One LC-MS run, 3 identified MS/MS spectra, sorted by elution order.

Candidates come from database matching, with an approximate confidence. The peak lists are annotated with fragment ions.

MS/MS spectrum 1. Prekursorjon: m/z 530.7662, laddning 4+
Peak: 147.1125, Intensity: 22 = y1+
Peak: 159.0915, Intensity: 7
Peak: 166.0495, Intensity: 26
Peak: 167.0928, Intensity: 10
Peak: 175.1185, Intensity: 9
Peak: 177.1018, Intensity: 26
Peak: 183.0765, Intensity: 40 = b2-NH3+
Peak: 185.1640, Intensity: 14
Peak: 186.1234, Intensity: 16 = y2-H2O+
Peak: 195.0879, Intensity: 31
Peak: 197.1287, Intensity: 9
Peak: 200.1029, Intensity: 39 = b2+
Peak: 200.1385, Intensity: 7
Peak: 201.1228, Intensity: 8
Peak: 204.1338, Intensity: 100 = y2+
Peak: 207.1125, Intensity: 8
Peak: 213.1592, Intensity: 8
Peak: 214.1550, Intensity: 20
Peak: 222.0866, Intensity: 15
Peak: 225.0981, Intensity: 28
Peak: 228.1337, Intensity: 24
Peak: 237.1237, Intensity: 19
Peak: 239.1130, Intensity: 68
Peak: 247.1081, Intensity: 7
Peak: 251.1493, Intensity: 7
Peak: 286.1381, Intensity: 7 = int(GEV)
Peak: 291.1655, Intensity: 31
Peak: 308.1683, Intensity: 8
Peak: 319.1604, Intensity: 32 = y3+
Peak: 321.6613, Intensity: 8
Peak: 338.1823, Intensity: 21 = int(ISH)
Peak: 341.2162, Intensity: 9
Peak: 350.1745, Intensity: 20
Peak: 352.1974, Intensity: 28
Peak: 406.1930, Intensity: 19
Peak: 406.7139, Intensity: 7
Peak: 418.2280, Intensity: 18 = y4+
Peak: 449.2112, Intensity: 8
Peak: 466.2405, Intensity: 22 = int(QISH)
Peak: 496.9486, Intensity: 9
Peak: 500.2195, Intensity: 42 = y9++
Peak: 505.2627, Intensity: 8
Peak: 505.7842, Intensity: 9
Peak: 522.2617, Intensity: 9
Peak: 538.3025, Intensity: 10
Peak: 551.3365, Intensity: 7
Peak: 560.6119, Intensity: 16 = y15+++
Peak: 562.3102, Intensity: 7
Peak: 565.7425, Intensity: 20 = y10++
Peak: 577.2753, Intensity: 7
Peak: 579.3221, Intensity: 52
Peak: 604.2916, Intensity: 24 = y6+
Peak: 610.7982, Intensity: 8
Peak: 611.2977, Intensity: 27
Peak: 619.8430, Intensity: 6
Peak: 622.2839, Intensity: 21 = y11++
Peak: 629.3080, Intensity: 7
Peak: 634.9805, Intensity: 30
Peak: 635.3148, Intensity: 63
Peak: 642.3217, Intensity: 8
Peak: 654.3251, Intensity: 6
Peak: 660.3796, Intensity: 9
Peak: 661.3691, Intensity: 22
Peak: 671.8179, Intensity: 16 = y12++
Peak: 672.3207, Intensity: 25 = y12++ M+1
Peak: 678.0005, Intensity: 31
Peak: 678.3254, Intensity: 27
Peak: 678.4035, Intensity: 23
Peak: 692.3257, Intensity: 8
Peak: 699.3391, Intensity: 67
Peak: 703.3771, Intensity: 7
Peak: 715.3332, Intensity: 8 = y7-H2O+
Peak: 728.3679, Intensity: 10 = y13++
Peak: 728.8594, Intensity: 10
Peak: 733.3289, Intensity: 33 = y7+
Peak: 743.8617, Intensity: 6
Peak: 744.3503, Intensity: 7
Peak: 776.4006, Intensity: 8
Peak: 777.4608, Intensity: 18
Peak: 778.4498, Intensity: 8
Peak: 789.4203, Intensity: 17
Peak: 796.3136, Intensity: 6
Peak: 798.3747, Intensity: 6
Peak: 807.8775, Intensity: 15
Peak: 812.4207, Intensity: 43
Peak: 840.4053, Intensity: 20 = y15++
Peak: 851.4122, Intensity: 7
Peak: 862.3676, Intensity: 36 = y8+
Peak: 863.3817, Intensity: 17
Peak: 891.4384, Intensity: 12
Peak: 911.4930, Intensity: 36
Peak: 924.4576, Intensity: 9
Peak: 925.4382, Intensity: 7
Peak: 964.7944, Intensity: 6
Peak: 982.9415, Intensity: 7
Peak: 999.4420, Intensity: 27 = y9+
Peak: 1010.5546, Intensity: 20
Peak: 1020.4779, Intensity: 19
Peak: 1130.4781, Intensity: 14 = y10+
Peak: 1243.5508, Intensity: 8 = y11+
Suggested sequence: AQQISHLVIMHEEGEVDGK (almost certain)
Chemical formula: C90H146N26O31S | Bonds covered: 14 of 18 | Protein: Vinculin (VCL, P18206) | Protein positions: 17-35 | Order taken from the database: A1-Q2, Q3-I4, S5-H6, G14-E15

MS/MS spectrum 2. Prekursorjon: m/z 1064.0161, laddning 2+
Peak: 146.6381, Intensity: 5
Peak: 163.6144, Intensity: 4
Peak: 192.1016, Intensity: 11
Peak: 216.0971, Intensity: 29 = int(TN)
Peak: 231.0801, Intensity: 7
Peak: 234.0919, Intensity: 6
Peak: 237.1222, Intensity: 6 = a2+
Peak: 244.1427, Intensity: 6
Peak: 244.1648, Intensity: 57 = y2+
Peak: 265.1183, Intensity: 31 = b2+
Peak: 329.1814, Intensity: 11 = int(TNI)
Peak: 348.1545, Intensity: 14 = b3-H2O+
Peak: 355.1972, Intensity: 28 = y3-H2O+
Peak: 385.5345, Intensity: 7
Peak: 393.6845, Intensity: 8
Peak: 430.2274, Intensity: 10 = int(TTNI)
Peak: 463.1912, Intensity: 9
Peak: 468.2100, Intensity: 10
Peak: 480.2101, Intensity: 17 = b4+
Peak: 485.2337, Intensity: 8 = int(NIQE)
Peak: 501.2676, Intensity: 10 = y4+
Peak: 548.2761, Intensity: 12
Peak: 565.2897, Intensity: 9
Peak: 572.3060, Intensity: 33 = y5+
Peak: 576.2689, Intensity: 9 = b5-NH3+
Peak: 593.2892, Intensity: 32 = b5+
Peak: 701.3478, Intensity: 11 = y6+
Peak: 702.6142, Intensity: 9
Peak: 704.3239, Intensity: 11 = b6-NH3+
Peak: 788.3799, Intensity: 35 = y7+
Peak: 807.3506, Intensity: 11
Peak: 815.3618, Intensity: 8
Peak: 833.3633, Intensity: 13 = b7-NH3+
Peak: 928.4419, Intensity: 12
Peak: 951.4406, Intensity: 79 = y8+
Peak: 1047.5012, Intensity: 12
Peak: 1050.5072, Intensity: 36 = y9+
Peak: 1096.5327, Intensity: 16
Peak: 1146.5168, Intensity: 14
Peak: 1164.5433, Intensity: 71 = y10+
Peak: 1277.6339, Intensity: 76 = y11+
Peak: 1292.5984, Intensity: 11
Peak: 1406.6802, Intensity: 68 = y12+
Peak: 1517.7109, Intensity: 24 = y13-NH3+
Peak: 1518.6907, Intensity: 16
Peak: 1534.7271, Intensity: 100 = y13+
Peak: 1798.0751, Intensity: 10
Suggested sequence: YTTNIQELNVYSEAQEPK (almost certain)
Chemical formula: C93H143N23O34 | Bonds covered: 13 of 17 | Protein: Leupaxin (LPXN, O60711) | Protein positions: 62-79 | Order taken from the database: Y1-T2, T3-N4, Q15-E16, P17-K18

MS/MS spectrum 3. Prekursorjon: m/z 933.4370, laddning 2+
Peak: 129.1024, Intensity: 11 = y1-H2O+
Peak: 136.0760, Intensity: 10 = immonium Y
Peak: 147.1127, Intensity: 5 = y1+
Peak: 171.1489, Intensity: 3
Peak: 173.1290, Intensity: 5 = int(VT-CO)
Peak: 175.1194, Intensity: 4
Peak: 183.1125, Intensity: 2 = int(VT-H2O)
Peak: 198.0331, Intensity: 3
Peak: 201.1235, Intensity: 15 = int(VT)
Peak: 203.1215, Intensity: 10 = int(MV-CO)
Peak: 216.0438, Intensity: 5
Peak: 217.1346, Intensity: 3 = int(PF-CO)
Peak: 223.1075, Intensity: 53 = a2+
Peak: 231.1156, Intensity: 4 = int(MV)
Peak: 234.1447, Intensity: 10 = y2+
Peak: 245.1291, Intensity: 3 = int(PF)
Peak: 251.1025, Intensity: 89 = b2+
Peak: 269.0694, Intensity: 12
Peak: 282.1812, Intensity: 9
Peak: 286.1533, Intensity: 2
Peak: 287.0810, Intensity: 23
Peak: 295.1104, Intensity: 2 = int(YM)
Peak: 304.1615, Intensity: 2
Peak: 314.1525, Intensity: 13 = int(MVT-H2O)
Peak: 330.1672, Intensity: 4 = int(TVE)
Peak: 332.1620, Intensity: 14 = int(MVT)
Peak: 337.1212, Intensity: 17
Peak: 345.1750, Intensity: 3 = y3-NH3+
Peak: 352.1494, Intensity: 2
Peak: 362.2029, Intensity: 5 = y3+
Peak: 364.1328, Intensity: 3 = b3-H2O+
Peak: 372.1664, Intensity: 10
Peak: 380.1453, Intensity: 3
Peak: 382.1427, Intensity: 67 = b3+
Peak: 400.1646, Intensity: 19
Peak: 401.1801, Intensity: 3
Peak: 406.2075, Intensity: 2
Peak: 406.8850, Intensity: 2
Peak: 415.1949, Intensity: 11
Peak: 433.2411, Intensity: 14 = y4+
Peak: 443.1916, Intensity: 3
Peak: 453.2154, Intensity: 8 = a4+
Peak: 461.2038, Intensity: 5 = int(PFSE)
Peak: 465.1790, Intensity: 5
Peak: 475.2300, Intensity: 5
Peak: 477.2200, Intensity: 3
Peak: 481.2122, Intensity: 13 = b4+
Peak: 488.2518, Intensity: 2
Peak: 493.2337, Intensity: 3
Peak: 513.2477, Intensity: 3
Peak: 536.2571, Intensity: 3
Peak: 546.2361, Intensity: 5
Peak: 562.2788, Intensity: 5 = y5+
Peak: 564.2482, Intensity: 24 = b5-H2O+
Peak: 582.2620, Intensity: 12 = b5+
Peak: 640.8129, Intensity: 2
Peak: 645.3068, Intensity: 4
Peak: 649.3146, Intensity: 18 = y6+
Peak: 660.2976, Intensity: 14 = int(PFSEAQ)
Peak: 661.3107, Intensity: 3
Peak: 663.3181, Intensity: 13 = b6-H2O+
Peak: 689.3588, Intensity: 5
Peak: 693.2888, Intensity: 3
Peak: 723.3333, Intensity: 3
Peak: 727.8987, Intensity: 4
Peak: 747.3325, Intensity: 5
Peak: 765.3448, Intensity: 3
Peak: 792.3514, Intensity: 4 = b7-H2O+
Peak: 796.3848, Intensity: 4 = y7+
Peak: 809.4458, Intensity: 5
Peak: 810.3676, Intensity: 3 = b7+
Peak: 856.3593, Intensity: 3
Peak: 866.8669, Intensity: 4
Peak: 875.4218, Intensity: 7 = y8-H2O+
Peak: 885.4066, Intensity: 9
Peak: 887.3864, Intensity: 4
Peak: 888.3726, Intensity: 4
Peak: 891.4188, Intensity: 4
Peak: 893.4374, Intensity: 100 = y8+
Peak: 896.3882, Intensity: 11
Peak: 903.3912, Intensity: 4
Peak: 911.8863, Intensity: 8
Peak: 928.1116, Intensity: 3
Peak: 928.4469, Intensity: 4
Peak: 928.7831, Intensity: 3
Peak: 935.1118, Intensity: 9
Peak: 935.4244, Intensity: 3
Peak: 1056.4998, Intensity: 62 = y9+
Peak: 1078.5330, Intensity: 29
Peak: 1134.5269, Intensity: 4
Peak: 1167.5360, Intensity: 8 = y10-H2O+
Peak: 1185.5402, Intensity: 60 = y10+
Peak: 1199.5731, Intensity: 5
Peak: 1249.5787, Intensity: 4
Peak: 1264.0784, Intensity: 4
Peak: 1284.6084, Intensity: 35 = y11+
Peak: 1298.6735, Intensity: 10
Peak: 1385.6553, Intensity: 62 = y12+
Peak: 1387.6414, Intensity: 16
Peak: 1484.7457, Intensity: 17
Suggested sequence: SYMVTVEYPFSEAQSK (almost certain)
Chemical formula: C84H124N18O28S | Bonds covered: 14 of 15 | Protein: von Willebrand factor (VWF, P04275) | Protein positions: 1543-1558 | Order taken from the database: S1-Y2

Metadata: The origin of the sample is Homo sapiens. Fragment ions were generated by HCD.